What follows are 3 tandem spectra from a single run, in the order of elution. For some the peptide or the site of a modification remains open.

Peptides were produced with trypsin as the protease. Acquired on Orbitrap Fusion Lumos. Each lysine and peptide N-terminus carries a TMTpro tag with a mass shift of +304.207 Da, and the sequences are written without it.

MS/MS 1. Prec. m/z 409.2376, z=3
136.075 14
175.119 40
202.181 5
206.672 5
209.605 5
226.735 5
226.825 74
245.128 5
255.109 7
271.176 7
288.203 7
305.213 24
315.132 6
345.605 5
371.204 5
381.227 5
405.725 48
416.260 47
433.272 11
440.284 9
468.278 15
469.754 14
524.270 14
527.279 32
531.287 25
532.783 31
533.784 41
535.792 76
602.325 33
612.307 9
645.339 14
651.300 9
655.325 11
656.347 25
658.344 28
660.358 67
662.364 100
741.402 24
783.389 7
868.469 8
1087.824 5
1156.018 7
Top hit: YRADQIR (0.98)
Peak annotations:
136.075 14 imm. Y
175.119 40 y1
202.181 5 ?
206.672 5 ?
209.605 5 ?
226.735 5 ?
226.825 74 ?
245.128 5 ?
255.109 7 ?
271.176 7 y2-NH3
288.203 7 y2
305.213 24 tag ion
315.132 6 internal ADQ
345.605 5 ?
371.204 5 y6-NH3^2+
381.227 5 ?
405.725 48 b4^2+
416.260 47 y3
433.272 11 ?
440.284 9 a1
468.278 15 b1
469.754 14 b5^2+
524.270 14 ?
527.279 32 ?
531.287 25 y4
532.783 31 ?
533.784 41 ?
535.792 76 ?
602.325 33 y5
612.307 9 ?
645.339 14 ?
651.300 9 ?
655.325 11 ?
656.347 25 ?
658.344 28 ?
660.358 67 ?
662.364 100 ?
741.402 24 y6-NH3
783.389 7 ?
868.469 8 ?
1087.824 5 ?
1156.018 7 ?

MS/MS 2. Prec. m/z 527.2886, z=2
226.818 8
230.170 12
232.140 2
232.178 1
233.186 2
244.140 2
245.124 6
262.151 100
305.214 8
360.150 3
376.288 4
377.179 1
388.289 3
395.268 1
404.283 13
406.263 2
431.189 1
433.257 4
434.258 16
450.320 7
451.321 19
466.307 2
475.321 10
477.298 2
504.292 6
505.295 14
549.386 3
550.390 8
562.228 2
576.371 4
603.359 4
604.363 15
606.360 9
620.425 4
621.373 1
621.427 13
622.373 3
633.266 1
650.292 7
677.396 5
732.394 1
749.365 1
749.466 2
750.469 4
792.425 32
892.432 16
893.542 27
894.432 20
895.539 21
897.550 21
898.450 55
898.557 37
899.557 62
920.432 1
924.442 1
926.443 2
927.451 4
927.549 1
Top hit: VAMADSR (0.75)
Peak annotations:
226.818 8 ?
230.170 12 ?
232.140 2 ?
232.178 1 ?
233.186 2 ?
244.140 2 y2-H2O
245.124 6 y2-NH3
262.151 100 y2
305.214 8 tag ion
360.150 3 y3-NH3
376.288 4 a1
377.179 1 y3
388.289 3 ?
395.268 1 ?
404.283 13 b1
406.263 2 ?
431.189 1 y4-NH3
433.257 4 ?
434.258 16 ?
450.320 7 ?
451.321 19 ?
466.307 2 ?
475.321 10 b2
477.298 2 ?
504.292 6 ?
505.295 14 ?
549.386 3 ?
550.390 8 ?
562.228 2 y5-NH3
576.371 4 ?
603.359 4 ?
604.363 15 ?
606.360 9 b3
620.425 4 ?
621.373 1 ?
621.427 13 ?
622.373 3 ?
633.266 1 y6-NH3
650.292 7 y6
677.396 5 b4
732.394 1 ?
749.365 1 ?
749.466 2 ?
750.469 4 ?
792.425 32 b5
892.432 16 ?
893.542 27 ?
894.432 20 ?
895.539 21 ?
897.550 21 ?
898.450 55 ?
898.557 37 ?
899.557 62 ?
920.432 1 ?
924.442 1 ?
926.443 2 ?
927.451 4 ?
927.549 1 ?

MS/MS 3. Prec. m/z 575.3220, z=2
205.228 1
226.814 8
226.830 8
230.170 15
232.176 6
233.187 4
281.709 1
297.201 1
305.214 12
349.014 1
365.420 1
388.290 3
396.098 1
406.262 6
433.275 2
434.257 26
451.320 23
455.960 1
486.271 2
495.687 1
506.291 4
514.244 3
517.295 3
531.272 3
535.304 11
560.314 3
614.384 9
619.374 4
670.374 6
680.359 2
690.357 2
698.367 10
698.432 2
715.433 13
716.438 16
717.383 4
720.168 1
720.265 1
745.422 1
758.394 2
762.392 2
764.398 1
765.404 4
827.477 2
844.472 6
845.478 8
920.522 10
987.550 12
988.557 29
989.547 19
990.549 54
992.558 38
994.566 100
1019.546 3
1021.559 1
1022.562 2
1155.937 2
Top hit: SNIPMQR (0.30)
Peak annotations:
205.228 1 ?
226.814 8 ?
226.830 8 ?
230.170 15 ?
232.176 6 ?
233.187 4 ?
281.709 1 ?
297.201 1 ?
305.214 12 tag ion
349.014 1 ?
365.420 1 ?
388.290 3 ?
396.098 1 ?
406.262 6 ?
433.275 2 ?
434.257 26 ?
451.320 23 ?
455.960 1 ?
486.271 2 ?
495.687 1 ?
506.291 4 b2
514.244 3 y4-NH3
517.295 3 ?
531.272 3 y4
535.304 11 ?
560.314 3 ?
614.384 9 ?
619.374 4 b3
670.374 6 ?
680.359 2 ?
690.357 2 ?
698.367 10 ?
698.432 2 ?
715.433 13 ?
716.438 16 b4
717.383 4 ?
720.168 1 ?
720.265 1 ?
745.422 1 ?
758.394 2 y6
762.392 2 ?
764.398 1 ?
765.404 4 ?
827.477 2 ?
844.472 6 ?
845.478 8 ?
920.522 10 ?
987.550 12 ?
988.557 29 ?
989.547 19 ?
990.549 54 ?
992.558 38 ?
994.566 100 ?
1019.546 3 ?
1021.559 1 ?
1022.562 2 ?
1155.937 2 ?